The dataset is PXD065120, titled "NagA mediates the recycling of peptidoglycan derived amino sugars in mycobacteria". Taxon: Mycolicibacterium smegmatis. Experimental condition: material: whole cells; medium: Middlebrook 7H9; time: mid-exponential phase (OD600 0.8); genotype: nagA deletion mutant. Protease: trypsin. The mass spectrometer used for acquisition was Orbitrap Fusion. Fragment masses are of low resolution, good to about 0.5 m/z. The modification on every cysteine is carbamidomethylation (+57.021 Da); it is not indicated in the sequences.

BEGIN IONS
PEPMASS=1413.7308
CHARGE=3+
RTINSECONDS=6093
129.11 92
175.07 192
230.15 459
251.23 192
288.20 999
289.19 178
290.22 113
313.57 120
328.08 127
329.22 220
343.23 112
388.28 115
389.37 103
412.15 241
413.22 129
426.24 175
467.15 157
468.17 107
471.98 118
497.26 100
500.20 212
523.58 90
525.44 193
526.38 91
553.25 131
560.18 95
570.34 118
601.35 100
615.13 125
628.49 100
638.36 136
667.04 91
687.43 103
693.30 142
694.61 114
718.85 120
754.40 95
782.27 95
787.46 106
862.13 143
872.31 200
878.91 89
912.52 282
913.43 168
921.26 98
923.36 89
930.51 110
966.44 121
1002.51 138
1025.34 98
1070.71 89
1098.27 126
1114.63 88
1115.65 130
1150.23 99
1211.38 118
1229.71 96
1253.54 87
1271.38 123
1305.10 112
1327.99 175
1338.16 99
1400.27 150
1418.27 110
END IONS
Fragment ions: y1 (175.07), b2 (230.15), y2 (288.20), b3 (329.22), b4-H2O (412.15), y4 (500.20), y5 (601.35), y16++ (862.13), y8 (872.31), y10 (1114.63), y11 (1229.71), b24++ (1327.99), y26++ (1418.27)
Sequence: TQVTIQYDGTTPVRLDTVVLSTQHADGIDLEGTLTPDIR
P(correct): 0.90
Elemental formula: C183H300N50O65; Calculated mass: 4238.1707 Da; Mass error: -0.0 ppm; Share of listed intensity explained: 34%; Protein's organism: Mycolicibacterium smegmatis; Order not fixed by the main ion series: T1-Q2, T4-V13, R14-Q23, A25-I28, L30-E31, G32-L34, P36-D37